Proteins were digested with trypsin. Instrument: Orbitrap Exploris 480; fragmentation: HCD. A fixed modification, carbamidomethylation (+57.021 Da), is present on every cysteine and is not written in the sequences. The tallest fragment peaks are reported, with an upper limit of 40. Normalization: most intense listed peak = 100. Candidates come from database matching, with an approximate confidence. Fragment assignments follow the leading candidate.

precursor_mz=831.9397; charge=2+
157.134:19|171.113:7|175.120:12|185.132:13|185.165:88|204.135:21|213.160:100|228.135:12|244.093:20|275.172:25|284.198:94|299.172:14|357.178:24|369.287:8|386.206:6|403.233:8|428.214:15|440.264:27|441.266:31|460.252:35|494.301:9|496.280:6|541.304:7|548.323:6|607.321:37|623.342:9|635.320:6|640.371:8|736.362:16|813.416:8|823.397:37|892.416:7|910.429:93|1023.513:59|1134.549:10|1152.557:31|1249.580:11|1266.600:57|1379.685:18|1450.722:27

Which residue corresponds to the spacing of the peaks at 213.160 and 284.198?
Gap of 71.038 observed, consistent with residue mass 71.037 for alanine (A).

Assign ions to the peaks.
y2 +GK at 204.135; y3 +A at 275.172; y4 +Q at 403.233; y5 +G at 460.252; y6 +F at 607.321; y7 +E at 736.362; y8 +S at 823.397; y9 +S at 910.429; y10 +L at 1023.513; y11 +E at 1152.557; y12 +N at 1266.600; y13 +L at 1379.685; y14 +A at 1450.722; b2 +LV at 213.160; b3 +A at 284.198; b6 +LNE at 640.371; y4-NH3 at 386.206; y9-H2O at 892.416; y11-H2O at 1134.549; y12-NH3 at 1249.580; b5-NH3 at 494.301; b6-NH3 at 623.342; a2 at 185.165; int(VA) at 171.113; int(LN) at 228.135; int(NE) at 244.093; int(ALN) at 299.172; int(LNE) at 357.178; int(ALNE) at 428.214

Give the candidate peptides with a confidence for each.
LVALNELSSEFGQAGK [confident]